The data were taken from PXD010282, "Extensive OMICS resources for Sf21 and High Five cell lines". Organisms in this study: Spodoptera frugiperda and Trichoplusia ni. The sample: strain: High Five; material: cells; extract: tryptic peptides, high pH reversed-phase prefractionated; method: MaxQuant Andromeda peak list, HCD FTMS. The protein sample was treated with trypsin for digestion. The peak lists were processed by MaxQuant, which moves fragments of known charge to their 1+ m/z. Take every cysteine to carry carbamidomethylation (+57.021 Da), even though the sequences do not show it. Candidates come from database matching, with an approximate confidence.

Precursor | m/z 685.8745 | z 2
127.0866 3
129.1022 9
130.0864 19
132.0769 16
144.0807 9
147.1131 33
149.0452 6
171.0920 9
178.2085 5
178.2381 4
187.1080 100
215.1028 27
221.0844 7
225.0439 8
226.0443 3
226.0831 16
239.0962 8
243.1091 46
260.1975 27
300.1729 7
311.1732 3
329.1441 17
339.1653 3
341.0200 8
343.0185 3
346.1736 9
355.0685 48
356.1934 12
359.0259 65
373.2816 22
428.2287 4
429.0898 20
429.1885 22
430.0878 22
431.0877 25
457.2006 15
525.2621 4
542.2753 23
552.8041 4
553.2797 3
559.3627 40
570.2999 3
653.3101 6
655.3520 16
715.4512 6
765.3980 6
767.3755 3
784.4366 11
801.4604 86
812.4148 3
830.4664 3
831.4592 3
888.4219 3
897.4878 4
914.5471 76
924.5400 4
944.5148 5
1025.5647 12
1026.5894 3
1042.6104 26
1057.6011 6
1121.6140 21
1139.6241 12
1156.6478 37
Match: DVNQLNQWLIK
Estimated confidence: 0.60
Lower-ranked matches: DVNQLNQWLLK, 0.40
I/L variants: identical fragment masses.
Fragment annotation, taking the likeliest candidate:
129.10,y1-H2O
130.09,y1-NH3
147.11,y1
187.11,a2
215.10,b2
243.11,int NQ
260.20,y2
300.17,int WL
329.14,b3
356.19,int NQL
373.28,y3
428.23,int QWL
429.19,int NQW
457.20,b4
542.28,int LNQW
559.36,y4
784.44,y6-NH3
801.46,y6
914.55,y7
1042.61,y8
1139.62,y9-NH3
1156.65,y9